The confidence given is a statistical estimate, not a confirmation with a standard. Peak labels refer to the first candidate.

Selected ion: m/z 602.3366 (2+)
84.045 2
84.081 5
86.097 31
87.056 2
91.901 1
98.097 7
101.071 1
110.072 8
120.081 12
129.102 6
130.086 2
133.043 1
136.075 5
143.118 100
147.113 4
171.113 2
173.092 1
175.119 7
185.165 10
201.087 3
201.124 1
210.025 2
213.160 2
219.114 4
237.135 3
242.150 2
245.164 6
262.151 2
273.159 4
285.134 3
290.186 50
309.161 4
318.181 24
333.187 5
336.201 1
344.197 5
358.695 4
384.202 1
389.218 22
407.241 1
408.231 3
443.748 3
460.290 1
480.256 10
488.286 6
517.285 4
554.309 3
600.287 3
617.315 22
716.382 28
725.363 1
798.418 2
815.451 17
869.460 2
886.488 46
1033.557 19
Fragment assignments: y1 +R = 175.119 | y2 +S = 262.151 | y3 +A = 333.187 | y4 +F = 480.256 | y5 +H = 617.315 | y5 2+ = 309.161 | y6 +V = 716.382 | y6 2+ = 358.695 | y7 +V = 815.451 | y7 2+ = 408.231 | y8 +A = 886.488 | y8 2+ = 443.748 | y9 +F = 1033.557 | y9 2+ = 517.285 | b1 +[Carbamidomethyl]-L = 171.113 | b2 +F = 318.181 | b3 +A = 389.218 | b4 +V = 488.286 | y5-NH3 = 600.287 | y7-NH3 = 798.418 | y8-NH3 = 869.460 | a1 = 143.118 | a2 = 290.186 | a4 = 460.290 | internal-FA = 219.114 | internal-VH = 237.135 | internal-HF = 285.134 | internal-VVH = 336.201 | internal-VHF = 384.202 | internal-AVVH = 407.241 | imm. L/I = 86.097 | imm. H = 110.072 | imm. F = 120.081
Hits: {"[Carbamidomethyl]-LFAVVHFASR": 0.85, "anything else": 0.15}
PTMs: carbamidomethylation on the N-terminus; Matched intensity: 85%; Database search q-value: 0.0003; Protein match: Large ribosomal subunit protein bL21m (MRPL21, Q7Z2W9); Protein's organism: Homo sapiens; Observed mass: 1202.659 Da; Residues the ladder does not order: none

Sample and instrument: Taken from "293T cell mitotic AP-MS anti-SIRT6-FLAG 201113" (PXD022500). Taxonomy: Homo sapiens. Conditions of this sample: strain: HEK293T; material: cells; treatment: paclitaxel (mitotic arrest); time: mitosis; medium: DMEM with 10% fetal bovine serum; extract: anti-FLAG immunoprecipitation, in-gel digest. Peptides were generated by digestion with trypsin. Instrument: Q Exactive HF (fragmentation by HCD).